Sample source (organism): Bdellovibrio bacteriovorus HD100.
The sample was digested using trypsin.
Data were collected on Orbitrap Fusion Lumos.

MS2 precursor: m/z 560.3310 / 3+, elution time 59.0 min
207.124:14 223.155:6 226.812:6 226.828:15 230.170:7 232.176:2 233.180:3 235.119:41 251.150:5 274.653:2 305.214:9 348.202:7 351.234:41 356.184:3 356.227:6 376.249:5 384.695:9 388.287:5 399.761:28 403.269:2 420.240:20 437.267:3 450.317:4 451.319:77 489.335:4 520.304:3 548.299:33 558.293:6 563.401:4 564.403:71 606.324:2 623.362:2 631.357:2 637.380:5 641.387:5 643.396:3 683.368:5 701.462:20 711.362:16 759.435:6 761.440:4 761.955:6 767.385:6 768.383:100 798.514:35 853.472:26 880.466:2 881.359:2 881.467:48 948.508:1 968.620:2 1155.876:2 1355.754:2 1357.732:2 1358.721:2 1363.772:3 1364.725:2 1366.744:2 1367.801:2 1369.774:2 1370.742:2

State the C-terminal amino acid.
Lysine, K.

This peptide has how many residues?
The peptide has 9 residues.

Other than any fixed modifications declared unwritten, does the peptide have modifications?
The answer is yes: a TMTpro tag on the N-terminus and a TMTpro tag on K9.

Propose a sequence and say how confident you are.
[+304.2071]-DQYGIPHIK[+304.2071], probability 99%

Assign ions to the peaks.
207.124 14 int. PH-CO
223.155 6 int. HI-CO
226.812 6 n/a
226.828 15 n/a
230.170 7 n/a
232.176 2 n/a
233.180 3 n/a
235.119 41 int. PH
251.150 5 int. HI
274.653 2 n/a
305.214 9 cleaved tag
348.202 7 int. IPH
351.234 41 y3++
356.184 3 n/a
356.227 6 n/a
376.249 5 n/a
384.695 9 n/a
388.287 5 n/a
399.761 28 y4++
403.269 2 n/a
420.240 20 b1+
437.267 3 n/a
450.317 4 n/a
451.319 77 y1+
489.335 4 n/a
520.304 3 a2+
548.299 33 b2+
558.293 6 b7++
563.401 4 n/a
564.403 71 y2+
606.324 2 b8-NH3++
623.362 2 n/a
631.357 2 n/a
637.380 5 n/a
641.387 5 n/a
643.396 3 n/a
683.368 5 a3+
701.462 20 y3+
711.362 16 b3+
759.435 6 n/a
761.440 4 n/a
761.955 6 n/a
767.385 6 n/a
768.383 100 b4+
798.514 35 y4+
853.472 26 a5+
880.466 2 n/a
881.359 2 n/a
881.467 48 b5+
948.508 1 n/a
968.620 2 y6+
1155.876 2 n/a
1355.754 2 n/a
1357.732 2 n/a
1358.721 2 n/a
1363.772 3 n/a
1364.725 2 n/a
1366.744 2 n/a
1367.801 2 n/a
1369.774 2 n/a
1370.742 2 n/a

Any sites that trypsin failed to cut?
None were missed.

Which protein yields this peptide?
Penicillin G acylase (Bd2313, Q6MKS0), residues 26 to 34.

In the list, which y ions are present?
y1, y2, y3, y4 and y6.

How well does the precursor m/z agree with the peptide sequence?
+0.7 ppm, based on a calculated m/z of 560.3306.